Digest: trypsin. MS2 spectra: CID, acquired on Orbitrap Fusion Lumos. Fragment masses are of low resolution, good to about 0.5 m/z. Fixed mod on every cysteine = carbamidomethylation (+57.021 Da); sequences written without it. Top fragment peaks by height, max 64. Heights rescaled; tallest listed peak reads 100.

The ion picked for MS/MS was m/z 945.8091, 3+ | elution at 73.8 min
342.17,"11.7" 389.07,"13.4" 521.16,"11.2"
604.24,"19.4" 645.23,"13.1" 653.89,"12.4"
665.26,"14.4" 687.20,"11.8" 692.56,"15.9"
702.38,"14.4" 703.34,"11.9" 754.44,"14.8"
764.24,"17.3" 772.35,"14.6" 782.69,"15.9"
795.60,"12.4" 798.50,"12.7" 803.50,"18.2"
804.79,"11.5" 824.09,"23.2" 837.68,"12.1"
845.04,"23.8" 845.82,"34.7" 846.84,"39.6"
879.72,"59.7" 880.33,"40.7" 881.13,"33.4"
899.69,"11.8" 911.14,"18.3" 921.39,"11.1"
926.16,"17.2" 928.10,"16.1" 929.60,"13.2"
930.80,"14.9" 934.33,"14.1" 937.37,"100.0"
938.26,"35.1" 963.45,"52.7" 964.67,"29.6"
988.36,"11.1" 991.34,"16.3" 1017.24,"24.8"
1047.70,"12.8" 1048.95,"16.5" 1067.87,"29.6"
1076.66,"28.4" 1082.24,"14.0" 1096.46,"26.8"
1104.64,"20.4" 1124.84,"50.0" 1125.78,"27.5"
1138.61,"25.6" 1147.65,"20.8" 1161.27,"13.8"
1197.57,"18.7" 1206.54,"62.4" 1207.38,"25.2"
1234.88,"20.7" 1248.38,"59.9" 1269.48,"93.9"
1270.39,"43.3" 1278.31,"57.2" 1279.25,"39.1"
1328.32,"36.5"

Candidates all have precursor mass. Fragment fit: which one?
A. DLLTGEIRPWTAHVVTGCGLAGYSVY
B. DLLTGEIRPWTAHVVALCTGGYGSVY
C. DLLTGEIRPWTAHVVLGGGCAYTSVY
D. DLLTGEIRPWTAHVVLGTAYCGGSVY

DLLTGEIRPWTAHVVALCTGGYGSVY, choice B. Matched ions (b and y): 11 for A, 21 for B, 11 for C and 11 for D.

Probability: 99%
Assignments:
  645.23 y6
  702.38 y7 +G
  803.50 y8 +T
  963.45 y9 +C
  1076.66 y10 +L
  1147.65 y11 +A
  921.39 y17 2+
  1047.70 y19 2+ +RP
  342.17 b3 +DLL
  795.60 b14 2+
  845.04 b15 2+ +V
  880.33 b16 2+ +A
  937.37 b17 2+ +L
  1017.24 b18 2+ +C
  1067.87 b19 2+ +T
  1096.46 b20 2+ +G
  1124.84 b21 2+ +G
  1206.54 b22 2+ +Y
  1234.88 b23 2+ +G
  1278.31 b24 2+ +S
  928.10 b17-H2O 2+